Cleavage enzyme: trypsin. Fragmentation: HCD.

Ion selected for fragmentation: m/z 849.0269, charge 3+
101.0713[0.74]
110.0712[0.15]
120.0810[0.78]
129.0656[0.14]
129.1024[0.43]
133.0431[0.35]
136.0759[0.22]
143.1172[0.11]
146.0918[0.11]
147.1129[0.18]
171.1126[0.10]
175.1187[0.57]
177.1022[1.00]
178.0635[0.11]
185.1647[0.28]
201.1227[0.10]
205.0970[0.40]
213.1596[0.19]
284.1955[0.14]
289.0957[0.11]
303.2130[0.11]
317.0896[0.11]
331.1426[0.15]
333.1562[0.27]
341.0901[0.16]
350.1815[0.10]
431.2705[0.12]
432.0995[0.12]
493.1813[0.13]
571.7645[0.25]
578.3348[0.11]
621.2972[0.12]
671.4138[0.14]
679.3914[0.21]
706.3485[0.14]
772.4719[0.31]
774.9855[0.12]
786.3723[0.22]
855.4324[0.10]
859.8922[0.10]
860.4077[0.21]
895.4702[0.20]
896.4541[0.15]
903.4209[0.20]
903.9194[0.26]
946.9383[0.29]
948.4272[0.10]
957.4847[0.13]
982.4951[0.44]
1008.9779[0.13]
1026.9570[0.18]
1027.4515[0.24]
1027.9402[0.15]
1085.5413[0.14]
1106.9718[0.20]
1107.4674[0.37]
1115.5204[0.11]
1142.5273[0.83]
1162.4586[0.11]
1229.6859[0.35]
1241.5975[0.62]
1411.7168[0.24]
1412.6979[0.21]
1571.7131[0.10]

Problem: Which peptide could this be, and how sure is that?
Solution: GFQC[Carbamidomethyl]C[Carbamidomethyl]SSFC[Carbamidomethyl]GIVC[Carbamidomethyl]SSETFQKR [high]

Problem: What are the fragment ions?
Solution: y1 +R (175.12), y2 +K (303.21), y3 +Q (431.27), y4 +F (578.33), y5 +T (679.39), y7 +SE (895.47), y8 +S (982.50), y9 +C[Carbamidomethyl] (1142.53), y9²⁺ (571.76), y10 +V (1241.60), y10²⁺ (621.30), y12 +GI (1411.72), y12²⁺ (706.35), y13 +C[Carbamidomethyl] (1571.71), y13²⁺ (786.37), y14²⁺ +F (859.89), y15²⁺ +S (903.42), y16²⁺ +S (946.94), y17²⁺ +C[Carbamidomethyl] (1026.96), y18²⁺ +C[Carbamidomethyl] (1106.97), b2 +GF (205.10), b3 +Q (333.16), b4 +C[Carbamidomethyl] (493.18), y19-NH3²⁺ (1162.46), a2 (177.10), internal-GI-CO (143.12), internal-GI (171.11), internal-IV-CO (185.16), internal-IV (213.16), internal-QC[Carbamidomethyl] (289.10), internal-C[Carbamidomethyl]GI (331.14), immonium Q (101.07), immonium F (120.08), immonium C(cam) (133.04), y15²⁺ M+1 (903.92), y17²⁺ M+1 (1027.45), y18²⁺ M+1 (1107.47)

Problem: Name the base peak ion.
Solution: The peak at m/z 177.1022 is assigned to a2, which represents the first 2 residues (GF), charge 1+, minus CO.

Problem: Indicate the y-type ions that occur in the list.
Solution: y1, y2, y3, y4, y5, y7, y8, y9, y10, y12, y13, y14, y15, y16, y17 and y18.